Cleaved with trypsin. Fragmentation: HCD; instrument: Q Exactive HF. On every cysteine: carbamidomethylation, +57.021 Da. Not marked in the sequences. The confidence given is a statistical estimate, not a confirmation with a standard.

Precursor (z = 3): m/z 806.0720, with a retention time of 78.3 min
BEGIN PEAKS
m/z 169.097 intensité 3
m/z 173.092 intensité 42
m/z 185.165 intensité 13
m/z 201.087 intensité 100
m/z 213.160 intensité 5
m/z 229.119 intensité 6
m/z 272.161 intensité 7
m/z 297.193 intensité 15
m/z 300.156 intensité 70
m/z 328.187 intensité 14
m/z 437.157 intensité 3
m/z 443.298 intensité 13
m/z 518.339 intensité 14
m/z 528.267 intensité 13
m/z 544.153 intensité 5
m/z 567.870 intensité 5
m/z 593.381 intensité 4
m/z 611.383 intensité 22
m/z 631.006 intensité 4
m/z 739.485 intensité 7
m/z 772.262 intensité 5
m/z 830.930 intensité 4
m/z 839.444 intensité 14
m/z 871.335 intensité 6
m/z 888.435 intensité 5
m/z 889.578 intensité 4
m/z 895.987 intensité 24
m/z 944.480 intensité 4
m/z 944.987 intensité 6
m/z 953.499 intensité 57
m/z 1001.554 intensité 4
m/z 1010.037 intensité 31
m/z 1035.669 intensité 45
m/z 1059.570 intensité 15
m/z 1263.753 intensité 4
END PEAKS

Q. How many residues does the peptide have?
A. 22 residues in total.

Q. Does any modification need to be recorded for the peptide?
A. Yes. To be listed: phosphorylation on S7.

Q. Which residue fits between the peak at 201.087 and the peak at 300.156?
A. Gap 99.069: valine (V), residue mass 99.068.

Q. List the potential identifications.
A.
#1 AEVIDLS[Phospho]DDDEVPAKKPAPAKK, probability 0.99

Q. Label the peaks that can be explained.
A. 169.097 = internal PA, 173.092 = a2, 185.165 = internal VI-CO, 201.087 = b2, 213.160 = internal VI, 229.119 = internal EV, 272.161 = a3, 297.193 = internal PAK, 300.156 = b3, 328.187 = internal VID, 443.298 = y4, 518.339 = y10 2+, 528.267 = b5, 567.870 = y11 2+, 593.381 = internal PAKKPA, 611.383 = y6, 739.485 = y7, 839.444 = y16-H3PO4 2+, 888.435 = y16 2+, 895.987 = y17-H3PO4 2+, 944.987 = y17 2+, 953.499 = y18-H3PO4 2+, 1010.037 = y19-H3PO4 2+, 1035.669 = y10, 1059.570 = y20-H3PO4 2+

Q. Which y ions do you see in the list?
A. y4, y6, y7, y10, y11, y16 and y17.

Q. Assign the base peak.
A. m/z 201.087: b2, the first 2 residues (AE), charge 1+.